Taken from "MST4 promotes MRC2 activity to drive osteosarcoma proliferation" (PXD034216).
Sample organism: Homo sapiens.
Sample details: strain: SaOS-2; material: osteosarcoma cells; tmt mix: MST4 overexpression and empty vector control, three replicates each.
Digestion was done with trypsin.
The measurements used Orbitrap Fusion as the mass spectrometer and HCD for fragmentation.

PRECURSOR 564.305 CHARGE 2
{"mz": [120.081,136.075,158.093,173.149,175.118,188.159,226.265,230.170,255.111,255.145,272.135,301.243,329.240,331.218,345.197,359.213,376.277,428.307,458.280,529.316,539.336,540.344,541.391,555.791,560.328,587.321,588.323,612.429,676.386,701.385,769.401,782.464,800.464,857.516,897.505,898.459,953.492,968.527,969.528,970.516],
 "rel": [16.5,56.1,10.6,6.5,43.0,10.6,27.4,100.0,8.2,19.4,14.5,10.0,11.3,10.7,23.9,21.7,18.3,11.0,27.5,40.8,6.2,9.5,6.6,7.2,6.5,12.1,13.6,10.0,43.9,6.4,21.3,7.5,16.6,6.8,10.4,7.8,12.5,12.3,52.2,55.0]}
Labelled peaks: [(175.118, "y1 +R"), (769.401, "y6"), (359.213, "b1 +[TMT6plex]-E"), (458.280, "b2 +V"), (529.316, "b3 +A"), (676.386, "b4 +F"), (953.492, "b6 +YN"), (158.093, "y1-NH3"), (272.135, "y2-NH3"), (331.218, "a1"), (555.791, "precursor-NH3++"), (120.081, "Imm-F"), (136.075, "Imm-Y"), (230.170, "tag ion")]
Proposed peptide: [TMT6plex]-EVAFYNR [90%]
Modifications: a TMT 6/10/11-plex tag on the N-terminus
Share of listed intensity explained: 52%
Protein's organism: Homo sapiens
Neutral mass: 1126.595 Da